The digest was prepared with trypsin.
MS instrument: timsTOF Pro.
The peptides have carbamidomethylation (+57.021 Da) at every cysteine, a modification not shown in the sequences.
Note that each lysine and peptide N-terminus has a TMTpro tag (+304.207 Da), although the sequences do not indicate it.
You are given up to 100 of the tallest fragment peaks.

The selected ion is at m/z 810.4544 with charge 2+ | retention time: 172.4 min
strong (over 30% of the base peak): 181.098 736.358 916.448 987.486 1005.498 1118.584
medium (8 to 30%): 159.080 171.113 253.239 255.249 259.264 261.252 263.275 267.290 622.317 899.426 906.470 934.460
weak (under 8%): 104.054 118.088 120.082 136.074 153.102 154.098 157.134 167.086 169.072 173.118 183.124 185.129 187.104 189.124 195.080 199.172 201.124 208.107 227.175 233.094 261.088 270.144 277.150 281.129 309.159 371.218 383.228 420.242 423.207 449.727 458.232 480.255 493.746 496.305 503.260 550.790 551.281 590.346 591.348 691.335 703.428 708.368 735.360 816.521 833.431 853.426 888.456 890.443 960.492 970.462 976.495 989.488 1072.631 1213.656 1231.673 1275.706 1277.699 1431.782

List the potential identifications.
DMANPTALLLSAV [99%]

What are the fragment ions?
104.054,imm(M)
118.088,y1
157.134,internal-AL-CO
171.113,y2-H2O
185.129,internal-AL
189.124,y2
201.124,internal-LS
227.175,internal-LL
270.144,internal-PTA
383.228,internal-PTAL
420.242,b1
551.281,b2
622.317,b3
708.368,a4
736.358,b4
906.470,a6
916.448,b6-H2O
934.460,b6
987.486,b7-H2O
1005.498,b7
1118.584,b8
1213.656,b9-H2O
1231.673,b9
1431.782,b11